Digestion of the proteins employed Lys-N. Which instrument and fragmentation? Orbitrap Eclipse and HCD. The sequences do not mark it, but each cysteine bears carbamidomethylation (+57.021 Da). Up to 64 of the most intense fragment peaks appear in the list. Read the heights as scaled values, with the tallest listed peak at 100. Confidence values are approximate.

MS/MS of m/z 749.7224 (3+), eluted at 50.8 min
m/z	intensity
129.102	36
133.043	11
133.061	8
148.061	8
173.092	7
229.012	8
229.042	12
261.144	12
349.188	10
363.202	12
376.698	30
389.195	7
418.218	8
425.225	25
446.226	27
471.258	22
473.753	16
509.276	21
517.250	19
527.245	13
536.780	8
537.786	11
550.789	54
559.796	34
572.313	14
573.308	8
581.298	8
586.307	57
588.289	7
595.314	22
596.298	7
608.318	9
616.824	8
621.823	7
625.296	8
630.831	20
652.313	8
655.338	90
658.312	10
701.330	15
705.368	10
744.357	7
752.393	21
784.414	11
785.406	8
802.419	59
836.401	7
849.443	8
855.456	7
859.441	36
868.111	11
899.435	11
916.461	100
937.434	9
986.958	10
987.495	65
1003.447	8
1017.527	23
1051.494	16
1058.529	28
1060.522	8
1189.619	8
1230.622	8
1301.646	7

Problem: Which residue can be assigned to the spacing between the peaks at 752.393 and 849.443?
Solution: Peak-to-peak difference 97.050; matches proline (P), residue mass 97.053.

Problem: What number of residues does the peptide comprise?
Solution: Residue count: 23.

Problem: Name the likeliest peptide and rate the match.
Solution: KPSQDVPPPATAAAGGPPHPQLN (99%)

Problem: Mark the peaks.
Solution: y1 133.061; y4 471.258; y5 608.318; y6 705.368; y7 802.419; y8 859.441; y9 916.461; y10 987.495; y11 1058.529; y13 1230.622; y14 1301.646; b6 655.338; b7 752.393; b7(2+) 376.698; b8 849.443; b8(2+) 425.225; b9(2+) 473.753; b10 1017.527; b10(2+) 509.276; b11(2+) 559.796; b12 1189.619; b12(2+) 595.314; b13(2+) 630.831; y9-NH3 899.435; b11-H2O(2+) 550.789; b12-H2O(2+) 586.307; b13-H2O(2+) 621.823; internal AT 173.092; internal PPPA 363.202; internal GPPH 389.195; internal PSQDV 527.245

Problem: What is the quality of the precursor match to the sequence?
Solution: Expected m/z 749.7221; deviation +0.4 ppm.

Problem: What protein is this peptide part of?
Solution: Synapsin-1 (SYN1, P17600), residues 639 to 661.

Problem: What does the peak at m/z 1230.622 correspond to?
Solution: The ion y13 accounts for m/z 1230.622: the last 13 residues (TAAAGGPPHPQLN), charge 1+.